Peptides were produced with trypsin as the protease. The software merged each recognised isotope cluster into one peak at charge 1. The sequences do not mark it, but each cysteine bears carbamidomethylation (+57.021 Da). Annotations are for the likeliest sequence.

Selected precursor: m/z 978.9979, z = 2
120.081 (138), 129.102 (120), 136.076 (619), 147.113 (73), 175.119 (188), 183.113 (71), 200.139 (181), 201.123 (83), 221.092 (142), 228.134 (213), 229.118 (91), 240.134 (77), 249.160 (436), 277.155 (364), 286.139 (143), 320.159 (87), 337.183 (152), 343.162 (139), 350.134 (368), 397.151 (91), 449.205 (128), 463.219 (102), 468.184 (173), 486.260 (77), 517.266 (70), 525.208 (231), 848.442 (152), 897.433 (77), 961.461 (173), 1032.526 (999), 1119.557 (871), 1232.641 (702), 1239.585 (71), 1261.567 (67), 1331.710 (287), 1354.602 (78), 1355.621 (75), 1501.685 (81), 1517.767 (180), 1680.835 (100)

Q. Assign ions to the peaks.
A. 175.119: y1; 848.442: y6; 1032.526: y8; 1119.557: y9; 1232.641: y10; 1331.710: y11; 1517.767: y13; 1680.835: y14; 277.155: b2; 249.160: a2; 183.113: internal LS-H2O; 200.139: internal NL-CO; 201.123: internal LS; 221.092: internal YG; 228.134: internal NL; 229.118: internal EV; 286.139: internal GEV; 350.134: internal YGE; 449.205: internal YGEV; 463.219: internal LYGE; 136.076: imm. Y

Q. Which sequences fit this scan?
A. YLYGEVLSPSPWYNLR 0.99

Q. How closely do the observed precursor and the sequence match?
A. The error is +1.6 ppm, given a calculated m/z of 978.9964.

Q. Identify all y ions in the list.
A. y1, y6, y8, y9, y10, y11, y13 and y14.

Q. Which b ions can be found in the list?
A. b2.

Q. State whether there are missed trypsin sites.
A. There are none.